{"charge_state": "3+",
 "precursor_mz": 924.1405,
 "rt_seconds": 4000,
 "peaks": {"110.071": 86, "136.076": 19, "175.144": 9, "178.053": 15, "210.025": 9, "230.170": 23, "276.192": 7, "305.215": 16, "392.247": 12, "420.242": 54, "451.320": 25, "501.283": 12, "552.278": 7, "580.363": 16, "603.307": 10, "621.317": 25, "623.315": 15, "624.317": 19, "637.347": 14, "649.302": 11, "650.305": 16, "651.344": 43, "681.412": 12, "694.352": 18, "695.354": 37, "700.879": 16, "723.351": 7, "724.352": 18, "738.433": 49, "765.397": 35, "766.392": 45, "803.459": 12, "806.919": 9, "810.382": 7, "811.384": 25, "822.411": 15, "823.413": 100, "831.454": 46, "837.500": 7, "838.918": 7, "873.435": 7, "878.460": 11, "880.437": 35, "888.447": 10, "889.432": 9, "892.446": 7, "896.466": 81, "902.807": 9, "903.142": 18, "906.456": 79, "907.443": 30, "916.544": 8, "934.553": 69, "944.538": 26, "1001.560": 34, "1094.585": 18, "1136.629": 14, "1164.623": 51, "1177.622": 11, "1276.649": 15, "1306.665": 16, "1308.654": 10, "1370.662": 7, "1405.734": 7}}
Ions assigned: 110.071 [imm H] | 136.076 [imm Y] | 305.215 [whole tag] | 392.247 [a1] | 420.242 [b1] | 451.320 [y1] | 580.363 [y2] | 603.307 [b4-H2O] | 621.317 [b4] | 651.344 [b10(2+)] | 681.412 [y3] | 700.879 [b11(2+)] | 738.433 [y4] | 765.397 [b12(2+)] | 803.459 [a6] | 831.454 [b6] | 837.500 [y5] | 838.918 [b13(2+)] | 902.807 [parent-CH4SO(3+)] | 903.142 [parent-CH4SO(3+) isotope] | 916.544 [y6-H2O] | 934.553 [y6] | 944.538 [b7] | 1001.560 [b8] | 1094.585 [y7] | 1136.629 [a9] | 1164.623 [b9] | 1177.622 [y8-CH4SO] | 1306.665 [y9-CH4SO] | 1370.662 [y9] | 1405.734 [y10-CH4SO]
Assignment: (+304.21)-N(+0.98)GGSPIIGYHVEM(+15.99)C(+57.02)PVGTEK(+304.21)
Confidence: high
Chemical formula: C108[13C]14H194N26[15N]4O38S2; Monoisotopic mass: 2769.3963 Da; Precursor error: +1.2 ppm; Explained intensity: 52%; Neutral mass: 2769.400 Da; Residues whose order the peaks leave open: G2-S4, P5-I6

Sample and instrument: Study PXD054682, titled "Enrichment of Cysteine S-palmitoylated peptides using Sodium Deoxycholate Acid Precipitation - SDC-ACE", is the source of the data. The study's record names Acyrthosiphon pisum and Mus musculus. The study introduces SDC-ACE, an enrichment method for S-palmitoylated peptides based on their co-precipitation with sodium deoxycholate under acidic conditions. It is applied to mouse brain, to six mouse tissues compared by TMTpro labelling, and to brains of diabetic db/db mice versus wild type. Conditions of this sample: material: tissue membrane protein fraction (pooled TMT mix of six tissues); tmt channels: kidney, heart, brain, liver, brown adipose tissue, white adipose tissue (2 replicates each), tissue mixture; extract: SDC-ACE enriched de-palmitoylated peptides; method: TMTpro labelling, high pH RP fractionation, Orbitrap Exploris 480, HCD; fraction: high pH fraction 05. Enzyme used for proteolysis: trypsin. Fragmentation was carried out by HCD.